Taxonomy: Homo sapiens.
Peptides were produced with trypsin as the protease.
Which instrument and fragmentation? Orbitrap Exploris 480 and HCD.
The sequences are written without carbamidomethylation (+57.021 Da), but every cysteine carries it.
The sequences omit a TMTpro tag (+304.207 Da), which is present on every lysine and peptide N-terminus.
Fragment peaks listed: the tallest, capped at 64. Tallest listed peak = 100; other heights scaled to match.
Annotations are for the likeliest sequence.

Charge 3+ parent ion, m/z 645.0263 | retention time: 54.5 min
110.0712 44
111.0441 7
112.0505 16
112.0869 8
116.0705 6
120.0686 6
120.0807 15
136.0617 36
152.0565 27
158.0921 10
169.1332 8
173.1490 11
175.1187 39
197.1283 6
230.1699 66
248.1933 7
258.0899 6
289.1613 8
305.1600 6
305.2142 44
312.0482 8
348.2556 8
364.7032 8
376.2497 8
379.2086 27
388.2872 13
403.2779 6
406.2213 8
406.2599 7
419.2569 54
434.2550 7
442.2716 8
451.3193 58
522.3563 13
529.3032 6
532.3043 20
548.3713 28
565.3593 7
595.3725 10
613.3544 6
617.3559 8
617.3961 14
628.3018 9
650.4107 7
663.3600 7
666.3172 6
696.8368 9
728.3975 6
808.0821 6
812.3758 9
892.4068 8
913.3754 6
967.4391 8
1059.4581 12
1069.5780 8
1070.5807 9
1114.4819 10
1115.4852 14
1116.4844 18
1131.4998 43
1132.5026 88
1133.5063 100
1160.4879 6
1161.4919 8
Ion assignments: 451.3193: y_1, 522.3563: y_2, 650.4107: y_3, 442.2716: b_1, 529.3032: b_2, 728.3975: b_4, 364.7032: b_4^2, 406.2213: b_5-H2O^2, 110.0712: immonium H, 305.2142: intact tag
Candidates:
#1 HSAQTEEPVQAK (good, 90%)
Modified residues: only the fixed ones
Molecular formula: C71[13C]14H139N19[15N]4O27
Precursor error: +0.5 ppm
Cleavages seen: 6 of 11
Protein: Pericentriolar material 1 protein (PCM1, Q15154)
Taxon: Homo sapiens
Precursor neutral mass: 1932.057 Da
Stretches of unproven order: A3-Q4, T5-V9